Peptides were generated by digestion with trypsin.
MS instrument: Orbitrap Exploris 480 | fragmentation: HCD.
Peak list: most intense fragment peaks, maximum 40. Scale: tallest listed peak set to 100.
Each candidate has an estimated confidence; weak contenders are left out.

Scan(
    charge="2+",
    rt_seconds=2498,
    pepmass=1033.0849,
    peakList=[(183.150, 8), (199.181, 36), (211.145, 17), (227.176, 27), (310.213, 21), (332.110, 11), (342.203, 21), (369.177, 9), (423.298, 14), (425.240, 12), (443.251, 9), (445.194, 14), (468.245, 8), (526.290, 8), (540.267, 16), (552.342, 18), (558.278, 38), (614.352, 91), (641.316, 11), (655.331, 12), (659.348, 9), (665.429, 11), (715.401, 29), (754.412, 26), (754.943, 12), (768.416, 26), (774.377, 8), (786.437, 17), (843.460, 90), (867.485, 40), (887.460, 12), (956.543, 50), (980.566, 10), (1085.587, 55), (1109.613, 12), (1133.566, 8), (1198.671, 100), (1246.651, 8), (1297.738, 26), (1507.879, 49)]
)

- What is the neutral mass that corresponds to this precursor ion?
  By the relation M = (m/z − 1.00728) × 2, M is 2064.155 Da.

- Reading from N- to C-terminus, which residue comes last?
  K = lysine.

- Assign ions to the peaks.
  y6 (614.352), y7 (715.401), y8 (786.437), y9 (843.460), y10 (956.543), y11 (1085.587), y12 (1198.671), y13 (1297.738), y15 (1507.879), b2 (227.176), b3 (342.203), b4 (443.251), b5 (558.278), b6 (655.331), b7 (768.416), b8 (867.485), b9 (980.566), b10 (1109.613), b4-H2O (425.240), b5-H2O (540.267), a2 (199.181), int PL-CO (183.150), int PL (211.145), int PLV (310.213), int DTD (332.110), int PGDV (369.177), int PLVL (423.298), int LDTD (445.194), int PGDVV (468.245), int PLVLE (552.342), int PLVLEI (665.429)

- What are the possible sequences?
  LLDTDPLVLEIGATPGDVVK [almost certain]

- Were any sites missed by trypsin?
  No missed cleavages.

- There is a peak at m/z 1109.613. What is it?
  The peak at m/z 1109.613 is assigned to b10, which represents the first 10 residues (LLDTDPLVLE), charge 1+.